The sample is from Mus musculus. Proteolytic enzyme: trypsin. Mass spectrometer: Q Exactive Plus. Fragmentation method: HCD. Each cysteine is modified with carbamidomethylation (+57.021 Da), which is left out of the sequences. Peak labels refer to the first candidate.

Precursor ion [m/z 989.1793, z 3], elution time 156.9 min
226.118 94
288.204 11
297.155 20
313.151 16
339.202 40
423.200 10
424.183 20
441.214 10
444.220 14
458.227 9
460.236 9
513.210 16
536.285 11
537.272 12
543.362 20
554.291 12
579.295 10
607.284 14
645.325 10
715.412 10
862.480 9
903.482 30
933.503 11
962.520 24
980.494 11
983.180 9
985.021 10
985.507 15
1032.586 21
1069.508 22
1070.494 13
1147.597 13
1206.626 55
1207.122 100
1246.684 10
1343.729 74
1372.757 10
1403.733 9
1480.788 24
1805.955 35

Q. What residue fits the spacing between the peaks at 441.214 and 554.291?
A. With a residue mass of 113.084, leucine or isoleucine (L/I) matches the gap of 113.077.

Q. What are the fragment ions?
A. 226.118 (int. PQ), 297.155 (int. PQA), 313.151 (b3), 339.202 (int. PQL), 423.200 (b4-H2O), 424.183 (b4-NH3), 441.214 (b4), 536.285 (b5-H2O), 537.272 (b5-NH3), 543.362 (y5), 554.291 (b5), 607.284 (int. PQAFY), 715.412 (y7), 862.480 (y8), 903.482 (y17 2+), 933.503 (y9), 980.494 (b9-NH3), 983.180 (p-H2O 3+), 985.021 (y18 2+), 1032.586 (y10), 1147.597 (y11), 1206.626 (y22 2+), 1207.122 (y22 2+ M+1), 1246.684 (y12), 1343.729 (y13), 1480.788 (y14), 1805.955 (y17)

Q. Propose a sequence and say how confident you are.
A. QSPQLPQAFYPVEHPVDVAFGDILAAR 0.99